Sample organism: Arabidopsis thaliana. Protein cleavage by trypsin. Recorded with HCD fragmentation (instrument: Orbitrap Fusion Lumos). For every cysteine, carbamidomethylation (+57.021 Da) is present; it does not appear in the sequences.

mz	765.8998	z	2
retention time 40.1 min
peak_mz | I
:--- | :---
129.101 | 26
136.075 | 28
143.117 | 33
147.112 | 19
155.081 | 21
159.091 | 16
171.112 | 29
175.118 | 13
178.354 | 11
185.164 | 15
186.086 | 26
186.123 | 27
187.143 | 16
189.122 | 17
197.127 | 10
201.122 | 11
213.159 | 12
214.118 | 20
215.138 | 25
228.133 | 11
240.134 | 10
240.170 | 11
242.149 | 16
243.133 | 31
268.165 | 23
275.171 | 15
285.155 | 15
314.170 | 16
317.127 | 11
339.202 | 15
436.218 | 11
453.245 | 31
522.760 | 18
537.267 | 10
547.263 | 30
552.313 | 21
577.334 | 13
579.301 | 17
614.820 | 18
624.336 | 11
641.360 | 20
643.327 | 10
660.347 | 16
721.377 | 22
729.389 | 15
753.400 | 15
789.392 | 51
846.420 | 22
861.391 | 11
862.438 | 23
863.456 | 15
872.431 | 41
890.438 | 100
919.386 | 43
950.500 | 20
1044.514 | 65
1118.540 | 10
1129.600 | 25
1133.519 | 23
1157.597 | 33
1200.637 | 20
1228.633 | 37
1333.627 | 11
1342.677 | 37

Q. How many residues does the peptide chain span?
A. It has 14 residues.

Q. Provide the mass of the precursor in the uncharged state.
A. First m/z − 1.00728, then × 2: 1529.785 Da.

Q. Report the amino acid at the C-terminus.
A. Alanine, symbol A.

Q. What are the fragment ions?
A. 189.122 is y2, 641.360 is y7, 547.263 is b4, 660.347 is b5, 789.392 is b6, 890.438 is b7, 1044.514 is b9, 522.760 is b9++, 1157.597 is b10, 579.301 is b10++, 1228.633 is b11, 614.820 is b11++, 1342.677 is b12, 721.377 is b13++, 171.112 is y2-H2O, 285.155 is y3-H2O, 624.336 is y7-NH3, 643.327 is b5-NH3, 872.431 is b7-H2O, 862.438 is a7, 1129.600 is a10, 1200.637 is a11, 242.149 is internal GLA, 268.165 is internal PGL, 339.202 is internal PGLA, 453.245 is internal PGLAN, 552.313 is internal PGLANV

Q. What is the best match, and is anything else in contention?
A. FRQDIETPGLANVA
Confidence in the match: high, 99%

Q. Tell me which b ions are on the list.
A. b4, b5, b6, b7, b9, b10, b11, b12 and b13.

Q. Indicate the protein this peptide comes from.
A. Probable 2,3-bisphosphoglycerate-independent phosphoglycerate mutase 2 (PGM2, Q9M9K1), residues 522 to 535; it is shared, with other genes numbering 1.

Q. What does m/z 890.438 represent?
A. At m/z 890.438 the ion is b7, which denotes the first 7 residues (FRQDIET), charge 1+.